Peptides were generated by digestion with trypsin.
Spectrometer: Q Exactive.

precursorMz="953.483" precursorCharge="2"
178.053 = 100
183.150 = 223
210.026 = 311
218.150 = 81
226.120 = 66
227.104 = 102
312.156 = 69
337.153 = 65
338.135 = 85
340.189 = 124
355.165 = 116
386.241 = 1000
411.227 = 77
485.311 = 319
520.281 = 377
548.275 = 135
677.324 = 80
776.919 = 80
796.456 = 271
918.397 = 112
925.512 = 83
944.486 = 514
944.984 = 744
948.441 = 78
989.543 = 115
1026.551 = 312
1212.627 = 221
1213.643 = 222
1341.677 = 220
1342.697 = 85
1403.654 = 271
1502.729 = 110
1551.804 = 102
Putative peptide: QPEPIEWTEPVDVPAAK (confident)
PTMs: none; Chemical formula: C87H132N20O28; Theoretical neutral mass: 1904.9520 Da; Intensity explained: 75%; Backbone bonds with an ion: 10 of 16; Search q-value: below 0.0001
Fragment ions: 218.150: y2 | 226.120: b2 | 227.104: PE internal | 312.156: PVD internal | 337.153: b3-H2O | 338.135: b3-NH3 | 340.189: EPI internal | 355.165: b3 | 386.241: y4 | 411.227: PVDV internal | 485.311: y5 | 548.275: b5-NH3 | 677.324: b6-NH3 | 796.456: y8 | 925.512: y9 | 944.486: p-H2O++ | 944.984: p-NH3++ | 1026.551: y10 | 1212.627: y11 | 1341.677: y12 | 1403.654: b12-H2O | 1502.729: b13-H2O | 1551.804: y14